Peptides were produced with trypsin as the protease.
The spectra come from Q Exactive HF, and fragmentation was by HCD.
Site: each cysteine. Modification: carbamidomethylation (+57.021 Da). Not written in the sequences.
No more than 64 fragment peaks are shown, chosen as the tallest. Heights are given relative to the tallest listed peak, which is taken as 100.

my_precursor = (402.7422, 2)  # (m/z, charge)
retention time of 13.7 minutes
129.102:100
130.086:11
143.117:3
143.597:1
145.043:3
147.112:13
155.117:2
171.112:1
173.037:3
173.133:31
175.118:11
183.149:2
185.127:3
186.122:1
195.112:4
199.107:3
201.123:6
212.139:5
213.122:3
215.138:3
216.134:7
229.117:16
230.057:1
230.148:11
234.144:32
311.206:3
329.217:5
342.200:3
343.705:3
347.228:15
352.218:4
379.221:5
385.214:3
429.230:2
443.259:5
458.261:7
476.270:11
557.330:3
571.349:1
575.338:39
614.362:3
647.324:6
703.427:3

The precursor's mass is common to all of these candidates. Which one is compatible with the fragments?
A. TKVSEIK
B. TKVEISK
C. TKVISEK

It is B, TKVEISK.

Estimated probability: 99%
Assigned peaks:
ion	m/z
y1	147.11
y2	234.14
y3	347.23
y4	476.27
y5	575.34
y6	703.43
y6++	352.22
b2	230.15
b3	329.22
b4	458.26
b5	571.35
y1-H2O	129.10
y1-NH3	130.09
y2-H2O	216.13
y5-H2O	557.33
y6-NH3++	343.71
b2-H2O	212.14
b2-NH3	213.12
b3-H2O	311.21
internal-IS	201.12
internal-VE	229.12
internal-VEI	342.20
internal-VEIS	429.23